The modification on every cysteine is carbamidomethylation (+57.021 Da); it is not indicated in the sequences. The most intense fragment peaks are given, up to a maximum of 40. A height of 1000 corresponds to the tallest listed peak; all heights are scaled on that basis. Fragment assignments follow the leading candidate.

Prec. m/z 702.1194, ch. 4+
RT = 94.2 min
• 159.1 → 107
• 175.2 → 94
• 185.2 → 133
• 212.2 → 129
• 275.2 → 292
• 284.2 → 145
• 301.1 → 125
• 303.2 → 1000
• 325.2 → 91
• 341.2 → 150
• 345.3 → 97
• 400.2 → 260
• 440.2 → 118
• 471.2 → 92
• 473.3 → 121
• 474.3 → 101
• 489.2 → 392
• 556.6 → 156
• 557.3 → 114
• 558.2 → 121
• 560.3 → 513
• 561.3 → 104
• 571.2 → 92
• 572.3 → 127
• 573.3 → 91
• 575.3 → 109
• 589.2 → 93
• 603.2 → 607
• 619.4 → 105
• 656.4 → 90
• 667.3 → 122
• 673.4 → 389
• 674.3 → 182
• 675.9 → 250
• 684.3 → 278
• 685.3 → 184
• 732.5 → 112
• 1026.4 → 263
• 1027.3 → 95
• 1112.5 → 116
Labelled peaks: 560.3: y5+; 673.4: y6+; 1026.4: b9+; 675.9: b12++; 674.3: y6+ iso1; 473.3: y4+; 1112.5: y11+ or y21++; 732.5: b13++; 619.4: b11++; 561.3: y5+ iso1; 345.3: y3+; 1027.3: b9+ iso1; 175.2: y1+; 656.4: y6-NH3+
Best candidate: DDVRPLNTDPNILVMPADGVISQLGR - high
PTMs: none | Chemical formula: C120H201N35O40S | Monoisotopic mass: 2804.4491 Da | Precursor error: -0.2 ppm | Bond coverage: 9 of 25 | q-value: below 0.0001 | Measured neutral mass: 2804.448 Da

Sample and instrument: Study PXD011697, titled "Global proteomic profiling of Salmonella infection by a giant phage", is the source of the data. This one is from Salmonella phage SPN3US. Experimental condition: material: cells; medium: M9CA medium with glucose. Proteolysis was carried out with trypsin. MS instrument: Orbitrap Fusion Lumos. Fragments were measured at unit resolution, so match them within 0.5 m/z.